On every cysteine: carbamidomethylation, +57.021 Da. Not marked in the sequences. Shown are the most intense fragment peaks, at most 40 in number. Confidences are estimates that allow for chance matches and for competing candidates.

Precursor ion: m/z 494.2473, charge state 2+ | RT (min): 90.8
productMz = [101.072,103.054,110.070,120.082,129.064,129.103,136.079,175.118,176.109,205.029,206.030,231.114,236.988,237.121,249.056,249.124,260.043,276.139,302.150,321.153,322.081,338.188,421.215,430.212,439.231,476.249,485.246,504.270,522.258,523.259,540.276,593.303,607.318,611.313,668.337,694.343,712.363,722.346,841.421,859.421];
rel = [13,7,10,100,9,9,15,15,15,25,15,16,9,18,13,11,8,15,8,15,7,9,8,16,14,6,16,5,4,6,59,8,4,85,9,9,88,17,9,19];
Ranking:
- GAFTATTYR, probability 0.99
Modifications: none
Molecular formula: C44H66N12O14
Precursor error: -2.1 ppm
Cleavages seen: 7 of 8
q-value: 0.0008
Precursor neutral mass: 986.480 Da
Residues whose order the peaks leave open: G1-A2
Peaks accounted for: 101.072 a2, 120.082 F immonium, 129.064 b2, 175.118 y1, 231.114 int. FT-H2O, 249.124 int. FT, 276.139 b3, 321.153 y2-NH3, 338.188 y2, 421.215 y3-H2O, 430.212 y7^2, 439.231 y3, 485.246 precursor-H2O^2, 522.258 y4-H2O, 523.259 y4-NH3, 540.276 y4, 593.303 y5-H2O, 611.313 y5, 694.343 y6-H2O, 712.363 y6, 841.421 y7-H2O, 859.421 y7

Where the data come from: Experimental condition: organism: Hordeum vulgare; strain: Golden Promise; material: embryo; extract: phosphopeptide enrichment (HAMMOC, titania). Proteolysis was carried out with trypsin. Instrument of acquisition: TripleTOF 5600.